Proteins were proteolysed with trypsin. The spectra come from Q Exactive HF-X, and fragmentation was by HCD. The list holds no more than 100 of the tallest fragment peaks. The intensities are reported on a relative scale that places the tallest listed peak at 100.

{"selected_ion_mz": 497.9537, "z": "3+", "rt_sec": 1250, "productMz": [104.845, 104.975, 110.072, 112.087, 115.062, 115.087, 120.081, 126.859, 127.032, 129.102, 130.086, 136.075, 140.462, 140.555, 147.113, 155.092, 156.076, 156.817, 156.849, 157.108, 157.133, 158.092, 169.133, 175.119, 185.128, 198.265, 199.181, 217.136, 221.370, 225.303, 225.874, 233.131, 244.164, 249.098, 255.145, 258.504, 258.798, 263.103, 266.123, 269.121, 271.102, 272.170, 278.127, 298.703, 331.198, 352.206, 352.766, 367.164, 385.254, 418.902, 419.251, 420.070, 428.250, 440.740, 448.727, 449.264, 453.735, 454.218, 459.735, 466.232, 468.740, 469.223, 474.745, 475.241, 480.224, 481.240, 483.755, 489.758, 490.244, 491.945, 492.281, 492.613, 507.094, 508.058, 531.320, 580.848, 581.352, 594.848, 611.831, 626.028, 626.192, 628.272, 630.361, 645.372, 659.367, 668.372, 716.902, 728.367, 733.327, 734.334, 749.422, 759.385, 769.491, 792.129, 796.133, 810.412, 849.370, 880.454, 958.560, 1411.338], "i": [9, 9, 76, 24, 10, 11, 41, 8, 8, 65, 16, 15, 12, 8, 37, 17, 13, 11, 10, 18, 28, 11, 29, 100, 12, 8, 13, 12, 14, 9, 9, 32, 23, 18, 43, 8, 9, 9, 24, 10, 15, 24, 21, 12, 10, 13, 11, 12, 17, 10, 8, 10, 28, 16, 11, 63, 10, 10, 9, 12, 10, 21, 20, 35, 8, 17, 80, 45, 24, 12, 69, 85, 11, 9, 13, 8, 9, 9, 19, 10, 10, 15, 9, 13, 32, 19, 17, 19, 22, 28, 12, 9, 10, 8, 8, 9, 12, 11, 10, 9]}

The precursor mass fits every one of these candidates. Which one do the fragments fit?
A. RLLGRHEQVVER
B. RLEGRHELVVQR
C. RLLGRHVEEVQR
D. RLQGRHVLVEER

Choice A (RLLGRHEQVVER). In terms of matched b and y ions, the counts are 9 for A, 5 for B, 7 for C and 5 for D.

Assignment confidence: 99%
Fragment ions:
* 110.072 = imm(H)
* 112.087 = imm(R-NH3)
* 157.108 = y1-H2O
* 158.092 = y1-NH3
* 175.119 = y1
* 298.703 = b5²⁺
* 448.727 = y7²⁺
* 491.945 = precursor-H2O³⁺
* 492.281 = precursor-NH3³⁺
* 492.613 = precursor-NH3³⁺ iso1
* 594.848 = b10²⁺
* 611.831 = y10²⁺
* 630.361 = y5
* 659.367 = b11²⁺
* 668.372 = y11²⁺
* 759.385 = y6